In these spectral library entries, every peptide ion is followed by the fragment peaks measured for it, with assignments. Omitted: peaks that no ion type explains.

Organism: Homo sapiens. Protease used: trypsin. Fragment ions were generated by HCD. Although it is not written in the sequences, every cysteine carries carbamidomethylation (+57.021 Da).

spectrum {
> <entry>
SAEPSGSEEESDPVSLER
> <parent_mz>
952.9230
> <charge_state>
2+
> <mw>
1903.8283
809.367=100 [y15++]
700.404=51 [y6+]
1617.701=34 [y15+]
1289.568=27 [y11+]
1160.539=27 [y10+]
1433.642=25 [y13+]
902.463=22 [y8+]
800.364=22 [y15-H2O++]
1520.656=19 [y14+]
1031.504=17 [y9+]
1376.596=13 [y12+]
504.281=13 [y4+]
}
Confidence: near certain, 99%